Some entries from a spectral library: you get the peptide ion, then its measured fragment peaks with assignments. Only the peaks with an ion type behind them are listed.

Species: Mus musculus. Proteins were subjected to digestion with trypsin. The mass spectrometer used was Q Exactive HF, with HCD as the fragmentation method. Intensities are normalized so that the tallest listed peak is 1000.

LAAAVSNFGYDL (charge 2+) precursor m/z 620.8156
1) 157.13 -- 279 [a2+]
2) 185.13 -- 454 [b2+]
3) 214.12 -- 164 [internal AAA]
4) 229.12 -- 208 [y2-H2O+]
5) 242.15 -- 121 [internal AAV]
6) 247.13 -- 1000 [y2+]
7) 256.17 -- 577 [b3+]
8) 299.21 -- 184 [a4+]
9) 313.19 -- 255 [internal AAAV]
10) 327.20 -- 603 [b4+]
11) 336.12 -- 268 [internal GYD]
12) 349.15 -- 100 [internal SNF]
13) 368.16 -- 108 [internal FGY]
14) 398.28 -- 188 [a5+]
15) 406.17 -- 122 [internal SNFG]
16) 426.27 -- 189 [b5+]
17) 483.19 -- 300 [internal FGYD]
18) 627.35 -- 137 [b7+]
Match confidence: secure